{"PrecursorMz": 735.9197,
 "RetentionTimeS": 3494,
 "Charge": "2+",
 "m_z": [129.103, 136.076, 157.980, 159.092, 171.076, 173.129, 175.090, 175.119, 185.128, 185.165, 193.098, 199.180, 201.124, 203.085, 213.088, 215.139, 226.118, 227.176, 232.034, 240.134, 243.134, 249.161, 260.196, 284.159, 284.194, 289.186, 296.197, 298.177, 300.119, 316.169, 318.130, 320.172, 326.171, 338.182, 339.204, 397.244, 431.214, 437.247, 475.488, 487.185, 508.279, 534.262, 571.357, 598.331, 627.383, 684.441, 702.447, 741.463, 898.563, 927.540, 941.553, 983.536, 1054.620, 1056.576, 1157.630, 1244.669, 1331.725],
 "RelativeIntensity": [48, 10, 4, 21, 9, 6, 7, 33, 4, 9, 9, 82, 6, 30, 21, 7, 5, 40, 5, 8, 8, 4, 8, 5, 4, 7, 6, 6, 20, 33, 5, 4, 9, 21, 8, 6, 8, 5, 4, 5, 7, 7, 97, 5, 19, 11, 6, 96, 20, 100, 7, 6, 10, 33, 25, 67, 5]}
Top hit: LLSTEWGLPSLVR
ID confidence: confident
Formula: C68H111N17O19; Theoretical neutral mass: 1469.8242 Da; Error: +0.4 ppm; Share of listed intensity explained: 63%; Backbone bonds with an ion: 8 of 12; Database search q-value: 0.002; Observed mass: 1469.825 Da; Order not fixed by the main ion series: P9-V12
Interpreted peaks: 159.092 = W immonium | 173.129 = internal LS-CO | 175.119 = y(1) | 199.180 = a(2) | 201.124 = internal LS | 227.176 = b(2) | 296.197 = b(3)-H2O | 298.177 = internal LPS | 300.119 = internal STE-H2O | 318.130 = internal STE | 397.244 = b(4)-H2O | 431.214 = internal LSTE | 571.357 = y(5) | 684.441 = y(6) | 741.463 = y(7) | 927.540 = y(8) | 1056.576 = y(9) | 1157.630 = y(10) | 1244.669 = y(11)

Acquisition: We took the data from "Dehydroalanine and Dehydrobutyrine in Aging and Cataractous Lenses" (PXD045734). The sample originates from Homo sapiens. Cleaved with trypsin. Instrument used: Q Exactive. Fragmentation used: HCD.